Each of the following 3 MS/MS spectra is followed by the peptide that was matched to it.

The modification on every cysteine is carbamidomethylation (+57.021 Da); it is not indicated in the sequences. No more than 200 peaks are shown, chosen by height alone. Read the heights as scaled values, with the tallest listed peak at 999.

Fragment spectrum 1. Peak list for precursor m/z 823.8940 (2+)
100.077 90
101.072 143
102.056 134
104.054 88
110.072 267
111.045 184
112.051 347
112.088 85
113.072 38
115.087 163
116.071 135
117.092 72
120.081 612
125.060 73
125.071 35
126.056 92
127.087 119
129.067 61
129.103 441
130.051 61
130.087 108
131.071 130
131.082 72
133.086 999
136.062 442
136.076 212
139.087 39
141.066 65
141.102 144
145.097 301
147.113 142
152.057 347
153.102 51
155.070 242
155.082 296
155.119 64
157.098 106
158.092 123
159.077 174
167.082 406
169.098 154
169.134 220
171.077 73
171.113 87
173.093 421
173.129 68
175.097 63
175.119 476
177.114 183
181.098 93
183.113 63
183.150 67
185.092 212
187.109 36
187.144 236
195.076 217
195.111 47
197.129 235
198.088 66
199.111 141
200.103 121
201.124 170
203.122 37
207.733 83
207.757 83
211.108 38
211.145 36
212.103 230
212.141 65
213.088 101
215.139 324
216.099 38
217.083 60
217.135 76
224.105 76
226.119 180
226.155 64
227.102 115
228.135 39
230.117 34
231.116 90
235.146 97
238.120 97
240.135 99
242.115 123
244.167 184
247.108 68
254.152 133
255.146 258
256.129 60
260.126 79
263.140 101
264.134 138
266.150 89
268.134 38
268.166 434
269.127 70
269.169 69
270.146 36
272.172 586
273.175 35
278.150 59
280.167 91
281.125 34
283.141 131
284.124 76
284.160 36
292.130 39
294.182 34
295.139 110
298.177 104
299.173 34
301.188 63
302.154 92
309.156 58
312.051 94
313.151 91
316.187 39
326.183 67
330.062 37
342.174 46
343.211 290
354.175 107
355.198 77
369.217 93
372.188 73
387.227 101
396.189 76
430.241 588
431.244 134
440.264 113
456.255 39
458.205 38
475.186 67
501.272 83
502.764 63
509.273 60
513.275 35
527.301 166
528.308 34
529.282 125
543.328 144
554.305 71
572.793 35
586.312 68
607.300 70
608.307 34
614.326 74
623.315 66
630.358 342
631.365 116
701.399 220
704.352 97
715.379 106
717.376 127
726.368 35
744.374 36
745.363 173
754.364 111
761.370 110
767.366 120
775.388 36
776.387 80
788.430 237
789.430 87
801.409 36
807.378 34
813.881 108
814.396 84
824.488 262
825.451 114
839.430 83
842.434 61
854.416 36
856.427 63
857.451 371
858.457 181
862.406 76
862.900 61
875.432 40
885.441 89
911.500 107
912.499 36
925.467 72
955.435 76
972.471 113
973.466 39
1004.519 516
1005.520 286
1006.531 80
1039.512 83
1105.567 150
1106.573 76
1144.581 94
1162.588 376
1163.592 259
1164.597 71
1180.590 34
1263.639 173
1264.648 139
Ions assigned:
175.119 → y1 +R
272.172 → y2 +P
343.211 → y3 +A
430.241 → y4 +S
543.328 → y5 +I
630.358 → y6 +S
701.399 → y7 +A
788.430 → y8 +S
955.435 → y9 +S(ph)
173.093 → b2 +AT
387.227 → b4 +LT
158.092 → y1-NH3
255.146 → y2-NH3
326.183 → y3-NH3
857.451 → y9-H3PO4
1004.519 → y10-H3PO4
502.764 → y10-H3PO4++
1105.567 → y11-H3PO4
1162.588 → y12-H3PO4
1263.639 → y13-H3PO4
155.082 → b2-H2O
268.166 → b3-H2O
369.217 → b4-H2O
145.097 → a2
238.120 → int SAP-H2O
242.115 → int TGT-H2O
256.129 → int SAP
260.126 → int TGT
298.177 → int TLT-H2O
316.187 → int TLT
112.088 → imm. R-NH3
120.081 → imm. F
269.169 → b3-H2O isotope
273.175 → y2 isotope
431.244 → y4 isotope
631.365 → y6 isotope
789.430 → y8 isotope
858.457 → y9-H3PO4 isotope
1005.520 → y10-H3PO4 isotope
1006.531 → y10-H3PO4 2nd isotope
1106.573 → y11-H3PO4 isotope
1163.592 → y12-H3PO4 isotope
1164.597 → y12-H3PO4 2nd isotope
1264.648 → y13-H3PO4 isotope
Candidate peptides:
1. ATLTGTFS(ph)SASISAPR - 0.95

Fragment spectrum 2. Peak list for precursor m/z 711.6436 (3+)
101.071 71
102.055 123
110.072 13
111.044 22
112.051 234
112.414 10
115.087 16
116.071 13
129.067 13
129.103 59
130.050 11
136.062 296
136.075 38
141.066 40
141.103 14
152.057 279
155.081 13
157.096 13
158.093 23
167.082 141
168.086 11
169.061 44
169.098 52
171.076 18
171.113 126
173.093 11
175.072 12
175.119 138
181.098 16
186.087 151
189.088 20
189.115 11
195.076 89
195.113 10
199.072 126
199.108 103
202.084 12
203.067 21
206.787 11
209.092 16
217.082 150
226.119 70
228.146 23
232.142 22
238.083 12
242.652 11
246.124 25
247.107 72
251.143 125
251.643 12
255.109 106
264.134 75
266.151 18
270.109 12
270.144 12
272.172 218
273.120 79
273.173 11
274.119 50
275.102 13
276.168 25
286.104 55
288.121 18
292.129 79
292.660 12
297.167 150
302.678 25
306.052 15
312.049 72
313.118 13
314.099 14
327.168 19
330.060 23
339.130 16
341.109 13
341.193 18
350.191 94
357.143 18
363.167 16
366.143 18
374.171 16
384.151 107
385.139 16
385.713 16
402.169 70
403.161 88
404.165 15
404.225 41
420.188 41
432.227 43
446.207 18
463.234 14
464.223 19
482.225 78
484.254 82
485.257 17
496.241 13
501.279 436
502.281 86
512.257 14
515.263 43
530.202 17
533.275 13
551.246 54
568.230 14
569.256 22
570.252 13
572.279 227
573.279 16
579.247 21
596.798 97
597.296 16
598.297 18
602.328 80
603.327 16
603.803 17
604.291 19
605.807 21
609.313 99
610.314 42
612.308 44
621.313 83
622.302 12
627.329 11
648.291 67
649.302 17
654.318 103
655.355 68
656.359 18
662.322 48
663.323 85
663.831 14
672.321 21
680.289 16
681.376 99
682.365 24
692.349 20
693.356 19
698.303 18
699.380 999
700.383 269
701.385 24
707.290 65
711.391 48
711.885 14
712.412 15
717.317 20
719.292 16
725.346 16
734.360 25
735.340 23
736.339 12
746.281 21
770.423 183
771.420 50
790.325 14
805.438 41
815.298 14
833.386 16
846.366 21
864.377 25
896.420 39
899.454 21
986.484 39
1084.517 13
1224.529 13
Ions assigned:
175.119 → y1 +R
276.168 → y2 +T
404.225 → y3 +Q
501.279 → y4 +P
251.143 → y4++
602.328 → y5 +T
699.380 → y6 +P
350.191 → y6++
770.423 → y7 +A
385.713 → y7++
899.454 → y8 +E
986.484 → y9 +S
734.360 → y14++
186.087 → b2 +AN
273.120 → b3 +S
402.169 → b4 +E
484.254 → y4-NH3
292.660 → y5-H2O++
681.376 → y6-H2O
682.365 → y6-NH3
341.193 → y6-H2O++
725.346 → y14-H2O++
169.061 → b2-NH3
255.109 → b3-H2O
384.151 → b4-H2O
385.139 → b4-NH3
568.230 → b6-H3PO4
833.386 → b9-H3PO4
158.093 → a2
374.171 → a4
266.151 → int PPA
270.109 → int ATD-H2O
270.144 → int PAT
288.121 → int ATD
327.168 → int TPQ
482.225 → int PPATD
530.202 → int PS(ph)PPA
569.256 → int PPATDS
101.071 → imm. Q
102.055 → imm. E
251.643 → y4++ isotope
485.257 → y4-NH3 isotope
502.281 → y4 isotope
570.252 → int PPATDS isotope
603.327 → y5 isotope
700.383 → y6 isotope
701.385 → y6 2nd isotope
771.420 → y7 isotope
Candidate peptides:
1. ANSEPS(ph)PPATDSEAPTPQTR - 0.90
2. ANSEPSPPAT(ph)DSEAPTPQTR - 0.05

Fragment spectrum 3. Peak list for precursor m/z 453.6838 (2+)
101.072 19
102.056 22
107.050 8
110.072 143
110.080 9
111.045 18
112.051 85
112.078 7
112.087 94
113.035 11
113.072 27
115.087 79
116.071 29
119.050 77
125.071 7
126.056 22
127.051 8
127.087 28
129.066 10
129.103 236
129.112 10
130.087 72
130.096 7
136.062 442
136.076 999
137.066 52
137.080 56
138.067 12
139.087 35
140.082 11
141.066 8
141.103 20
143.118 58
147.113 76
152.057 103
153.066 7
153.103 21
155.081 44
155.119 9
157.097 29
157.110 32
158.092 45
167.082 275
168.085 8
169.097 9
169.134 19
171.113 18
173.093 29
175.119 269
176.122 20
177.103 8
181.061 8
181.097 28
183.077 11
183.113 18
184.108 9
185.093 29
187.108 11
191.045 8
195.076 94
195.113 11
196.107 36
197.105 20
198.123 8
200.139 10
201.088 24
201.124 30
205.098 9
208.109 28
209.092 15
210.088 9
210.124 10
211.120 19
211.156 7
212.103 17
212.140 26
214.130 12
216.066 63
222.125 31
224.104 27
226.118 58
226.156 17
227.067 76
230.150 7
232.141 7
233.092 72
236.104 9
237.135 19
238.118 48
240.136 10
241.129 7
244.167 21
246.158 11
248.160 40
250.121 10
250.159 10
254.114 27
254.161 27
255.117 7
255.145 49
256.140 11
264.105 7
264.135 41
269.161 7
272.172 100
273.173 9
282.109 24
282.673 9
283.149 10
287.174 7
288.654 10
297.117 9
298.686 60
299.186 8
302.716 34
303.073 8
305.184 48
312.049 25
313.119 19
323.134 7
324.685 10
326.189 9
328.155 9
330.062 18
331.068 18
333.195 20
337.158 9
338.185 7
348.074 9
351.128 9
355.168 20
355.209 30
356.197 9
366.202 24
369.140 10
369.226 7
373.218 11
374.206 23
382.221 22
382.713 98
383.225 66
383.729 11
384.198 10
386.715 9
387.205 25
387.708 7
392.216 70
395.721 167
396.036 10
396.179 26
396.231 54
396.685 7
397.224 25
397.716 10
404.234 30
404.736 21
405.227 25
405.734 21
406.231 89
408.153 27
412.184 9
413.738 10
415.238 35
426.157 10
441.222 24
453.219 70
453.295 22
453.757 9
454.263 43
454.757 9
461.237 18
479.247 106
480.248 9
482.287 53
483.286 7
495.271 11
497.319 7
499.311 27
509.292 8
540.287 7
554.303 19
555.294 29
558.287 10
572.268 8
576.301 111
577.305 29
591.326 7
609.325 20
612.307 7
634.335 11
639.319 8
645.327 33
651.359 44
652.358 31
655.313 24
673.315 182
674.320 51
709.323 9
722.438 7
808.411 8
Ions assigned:
147.113 → y1 +K
248.160 → y2 +T
305.184 → y3 +G
392.216 → y4 +S
479.247 → y5 +S
576.301 → y6 +P
288.654 → y6++
331.068 → b2 +YS(ph)
129.103 → y1-H2O
130.087 → y1-NH3
230.150 → y2-H2O
287.174 → y3-H2O
374.206 → y4-H2O
461.237 → y5-H2O
558.287 → y6-H2O
645.327 → y7-H3PO4
233.092 → b2-H3PO4
303.073 → a2
136.076 → imm. Y
137.080 → imm. Y isotope
480.248 → y5 isotope
577.305 → y6 isotope
Candidate peptides:
1. YS(ph)PSSGTK - 0.99

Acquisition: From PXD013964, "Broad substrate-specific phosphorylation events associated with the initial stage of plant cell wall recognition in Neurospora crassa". Sample source (organism): Neurospora crassa. Mass spectrometer: Q Exactive.